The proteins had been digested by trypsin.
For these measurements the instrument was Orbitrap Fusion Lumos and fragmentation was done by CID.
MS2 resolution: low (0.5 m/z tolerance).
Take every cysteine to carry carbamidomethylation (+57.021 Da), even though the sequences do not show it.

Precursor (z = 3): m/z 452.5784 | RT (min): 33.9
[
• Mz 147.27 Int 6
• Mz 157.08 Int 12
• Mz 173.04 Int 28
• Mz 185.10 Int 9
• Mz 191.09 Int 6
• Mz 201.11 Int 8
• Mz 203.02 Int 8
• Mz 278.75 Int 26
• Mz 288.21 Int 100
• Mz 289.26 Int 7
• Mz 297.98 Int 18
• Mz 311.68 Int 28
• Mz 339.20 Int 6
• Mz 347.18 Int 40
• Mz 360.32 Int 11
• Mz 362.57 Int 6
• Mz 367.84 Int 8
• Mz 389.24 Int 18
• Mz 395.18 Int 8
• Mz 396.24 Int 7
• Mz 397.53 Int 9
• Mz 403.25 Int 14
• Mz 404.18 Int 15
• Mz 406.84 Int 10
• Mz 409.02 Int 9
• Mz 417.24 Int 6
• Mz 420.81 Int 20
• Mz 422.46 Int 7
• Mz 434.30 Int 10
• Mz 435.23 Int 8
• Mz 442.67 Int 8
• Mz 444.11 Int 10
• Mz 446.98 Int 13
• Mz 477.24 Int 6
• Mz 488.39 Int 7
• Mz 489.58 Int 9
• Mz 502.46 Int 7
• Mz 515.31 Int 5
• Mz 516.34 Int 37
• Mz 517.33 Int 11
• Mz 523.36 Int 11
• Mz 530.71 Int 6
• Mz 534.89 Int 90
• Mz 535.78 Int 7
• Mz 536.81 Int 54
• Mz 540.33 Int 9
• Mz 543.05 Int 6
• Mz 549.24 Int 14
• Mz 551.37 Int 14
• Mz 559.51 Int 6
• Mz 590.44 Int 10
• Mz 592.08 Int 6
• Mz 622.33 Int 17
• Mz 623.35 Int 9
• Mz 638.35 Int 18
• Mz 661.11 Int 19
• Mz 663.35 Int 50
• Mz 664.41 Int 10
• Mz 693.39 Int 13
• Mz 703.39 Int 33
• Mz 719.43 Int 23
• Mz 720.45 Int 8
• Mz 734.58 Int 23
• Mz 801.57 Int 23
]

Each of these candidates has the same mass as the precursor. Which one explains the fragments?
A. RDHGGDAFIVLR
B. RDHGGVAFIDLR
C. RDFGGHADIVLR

The answer is B. Tally of matched b and y ions: 7 for A, 17 for B and 3 for C.

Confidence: firm
Assignments:
- y2, 288.21
- b6++, 311.68
- b7++, 347.18
- y6++, 367.84
- y3, 403.25
- y7++, 417.24
- b8++, 420.81
- b9++, 477.24
- y4, 516.34
- y4 13C, 517.33
- b5, 523.36
- b10++, 534.89
- y10++, 543.05
- b6, 622.33
- b6 13C, 623.35
- y5, 663.35
- y5 13C, 664.41
- b7, 693.39
- y6, 734.58